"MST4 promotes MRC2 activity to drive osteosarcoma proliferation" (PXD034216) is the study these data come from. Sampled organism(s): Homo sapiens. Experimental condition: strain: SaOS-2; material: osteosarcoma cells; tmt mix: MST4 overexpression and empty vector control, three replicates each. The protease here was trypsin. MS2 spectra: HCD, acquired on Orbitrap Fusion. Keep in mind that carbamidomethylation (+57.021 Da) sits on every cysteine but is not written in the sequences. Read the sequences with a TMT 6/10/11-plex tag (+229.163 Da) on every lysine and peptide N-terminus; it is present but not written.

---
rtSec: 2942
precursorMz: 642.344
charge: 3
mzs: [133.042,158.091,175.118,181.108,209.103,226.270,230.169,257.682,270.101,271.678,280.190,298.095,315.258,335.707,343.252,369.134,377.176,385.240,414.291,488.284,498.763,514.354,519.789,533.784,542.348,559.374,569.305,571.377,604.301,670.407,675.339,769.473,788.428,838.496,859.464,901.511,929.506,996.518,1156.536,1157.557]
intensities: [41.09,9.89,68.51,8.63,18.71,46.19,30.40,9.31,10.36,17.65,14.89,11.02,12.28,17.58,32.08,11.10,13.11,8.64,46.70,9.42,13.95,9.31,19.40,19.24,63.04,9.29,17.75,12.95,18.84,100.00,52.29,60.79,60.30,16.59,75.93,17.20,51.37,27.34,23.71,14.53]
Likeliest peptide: LAQQVCHAIANISDR, probability 0.99
Share of listed intensity explained: 82%
Bond coverage: 12 of 14
Neutral mass: 1924.010 Da
Order not shown by the fragments: N11-I12, S13-D14
Assigned peaks: 670.407 b(4)+, 859.464 y(8)+, 175.118 y(1)+, 542.348 b(3)+, 769.473 b(5)+, 788.428 y(7)+, 675.339 y(6)+, 929.506 b(6)+, 414.291 b(2)+, 133.042 Imm-C(cam), 343.252 b(1)+, 230.169 cleaved tag, 996.518 y(9)+, 1156.536 y(10)+, 533.784 b(7)++, 604.301 y(5)+, 209.103 HA internal, 569.305 b(8)++, 901.511 a(6)+, 498.763 y(9)++, 377.176 y(3)+, 315.258 a(1)+, 369.134 CHA internal, 298.095 CH internal, 270.101 CH-CO internal, 158.091 y(1)-NH3+, 514.354 a(3)+, 181.108 HA-CO internal